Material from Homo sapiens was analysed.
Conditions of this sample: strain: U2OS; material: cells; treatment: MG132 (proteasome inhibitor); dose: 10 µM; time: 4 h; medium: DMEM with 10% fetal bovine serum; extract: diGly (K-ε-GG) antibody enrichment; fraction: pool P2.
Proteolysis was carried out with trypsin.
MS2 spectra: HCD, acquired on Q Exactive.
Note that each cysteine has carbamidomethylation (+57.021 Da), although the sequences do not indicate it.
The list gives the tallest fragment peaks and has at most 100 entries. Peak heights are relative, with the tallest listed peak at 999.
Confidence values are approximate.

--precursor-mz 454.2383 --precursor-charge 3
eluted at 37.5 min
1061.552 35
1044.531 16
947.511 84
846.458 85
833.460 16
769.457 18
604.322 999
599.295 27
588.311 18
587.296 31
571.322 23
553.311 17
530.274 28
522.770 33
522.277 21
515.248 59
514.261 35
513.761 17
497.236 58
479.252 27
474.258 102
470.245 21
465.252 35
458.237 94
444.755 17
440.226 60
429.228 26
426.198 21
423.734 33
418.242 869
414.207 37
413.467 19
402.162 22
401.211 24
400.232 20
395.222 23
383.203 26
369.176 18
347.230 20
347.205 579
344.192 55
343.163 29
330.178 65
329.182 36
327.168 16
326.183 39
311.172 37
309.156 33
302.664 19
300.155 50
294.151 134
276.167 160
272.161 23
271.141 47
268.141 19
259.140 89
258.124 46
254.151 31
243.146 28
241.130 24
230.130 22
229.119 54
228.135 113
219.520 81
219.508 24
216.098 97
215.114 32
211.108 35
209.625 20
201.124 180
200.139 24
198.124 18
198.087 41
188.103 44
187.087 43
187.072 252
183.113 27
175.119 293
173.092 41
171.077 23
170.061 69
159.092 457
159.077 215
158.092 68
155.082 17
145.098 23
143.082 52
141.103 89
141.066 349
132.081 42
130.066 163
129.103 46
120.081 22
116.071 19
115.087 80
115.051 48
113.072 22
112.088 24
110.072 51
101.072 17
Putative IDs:
  ADINTK(gg)WAATR: 0.99
Bonds covered: 9 of 10; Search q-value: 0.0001; Measured neutral mass: 1359.693 Da
Peak assignments:
* 112.088 = immonium R-NH3
* 115.087 = internal AA-CO
* 143.082 = internal AA
* 145.098 = internal AT-CO
* 155.082 = internal AT-H2O
* 158.092 = y(1)-NH3
* 159.077 = a(2)
* 159.092 = immonium W
* 173.092 = internal AT
* 175.119 = y(1)
* 187.072 = b(2)
* 188.103 = internal NT-CO
* 198.087 = internal NT-H2O
* 200.139 = internal IN-CO
* 201.124 = internal DI-CO
* 209.625 = y(4) 2+
* 216.098 = internal NT
* 228.135 = internal IN
* 229.119 = internal DI
* 230.130 = internal WA-CO
* 258.124 = internal WA
* 259.140 = y(2)-NH3
* 272.161 = a(3)
* 276.167 = y(2)
* 294.151 = y(5)-NH3 2+
* 300.155 = b(3)
* 302.664 = y(5) 2+
* 311.172 = internal INT-H2O
* 326.183 = internal TK(gg)-H2O
* 329.182 = internal INT
* 330.178 = y(3)-NH3
* 343.163 = internal DIN
* 344.192 = internal TK(gg)
* 347.205 = y(3)
* 400.232 = y(4)-H2O
* 401.211 = y(4)-NH3
* 418.242 = y(4)
* 423.734 = y(6) 2+
* 429.228 = internal K(gg)W
* 440.226 = internal NTK(gg)-H2O
* 458.237 = internal NTK(gg)
* 465.252 = y(7)-H2O 2+
* 474.258 = y(7) 2+
* 497.236 = b(5)-H2O
* 515.248 = b(5)
* 522.277 = y(8)-H2O 2+
* 522.770 = y(8)-NH3 2+
* 530.274 = internal TK(gg)W
* 571.322 = internal INTK(gg)
* 587.296 = y(5)-NH3
* 604.322 = y(5)
* 846.458 = y(6)
* 947.511 = y(7)
* 1044.531 = y(8)-NH3
* 1061.552 = y(8)